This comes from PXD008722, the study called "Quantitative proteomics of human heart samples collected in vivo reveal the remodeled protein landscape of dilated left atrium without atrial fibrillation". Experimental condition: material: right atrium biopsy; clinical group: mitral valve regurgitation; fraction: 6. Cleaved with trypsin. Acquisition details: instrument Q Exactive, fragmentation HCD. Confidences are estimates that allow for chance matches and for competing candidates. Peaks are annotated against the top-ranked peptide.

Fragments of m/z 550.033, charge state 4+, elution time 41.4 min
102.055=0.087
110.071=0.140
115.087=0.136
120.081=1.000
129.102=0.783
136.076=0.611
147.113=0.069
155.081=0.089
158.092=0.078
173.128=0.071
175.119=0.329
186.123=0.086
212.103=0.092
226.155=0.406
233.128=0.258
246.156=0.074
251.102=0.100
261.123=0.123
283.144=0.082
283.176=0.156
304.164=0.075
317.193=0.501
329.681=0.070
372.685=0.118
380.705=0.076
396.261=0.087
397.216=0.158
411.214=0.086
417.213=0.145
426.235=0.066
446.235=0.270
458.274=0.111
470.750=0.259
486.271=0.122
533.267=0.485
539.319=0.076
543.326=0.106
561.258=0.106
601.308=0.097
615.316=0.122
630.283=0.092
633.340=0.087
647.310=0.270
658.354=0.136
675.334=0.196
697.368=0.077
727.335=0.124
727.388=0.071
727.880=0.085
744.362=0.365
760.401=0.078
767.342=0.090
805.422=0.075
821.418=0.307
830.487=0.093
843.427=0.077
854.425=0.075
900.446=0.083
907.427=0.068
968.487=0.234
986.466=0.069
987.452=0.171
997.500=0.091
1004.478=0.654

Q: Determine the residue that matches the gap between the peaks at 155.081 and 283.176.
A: The two peaks differ by 128.095; this matches lysine (K), residue mass 128.095.

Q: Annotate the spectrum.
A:
175.12 → y1 +R
246.16 → y2 +A
317.19 → y3 +A
446.24 → y4 +E
533.27 → y5 +S
647.31 → y6 +N
744.36 → y7 +P
372.69 → y7^2
907.43 → y8 +Y
1004.48 → y9 +P
615.32 → y11^2 +PK
155.08 → b2 +PG
283.18 → b3 +K
396.26 → b4 +L
543.33 → b5 +F
658.35 → b6 +D
329.68 → b6^2
821.42 → b7 +Y
411.21 → b7^2
968.49 → b8 +F
158.09 → y1-NH3
630.28 → y6-NH3
727.34 → y7-NH3
986.47 → y9-H2O
987.45 → y9-NH3
186.12 → GK internal
212.10 → PN internal
226.16 → PK internal
233.13 → PY-CO internal
261.12 → PY internal
486.27 → PKPY internal
697.37 → PKPYPN internal
102.06 → Imm-E
120.08 → Imm-F
136.08 → Imm-Y

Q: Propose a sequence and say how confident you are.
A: PGKLFDYFPKPYPNSEAAR
Est. probability: 0.99
Other contenders: none found

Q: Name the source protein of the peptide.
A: Cytochrome c1, heme protein, mitochondrial (CYC1, P08574), residues 168 to 186.

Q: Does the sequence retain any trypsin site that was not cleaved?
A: Yes: after K3 (1 in all).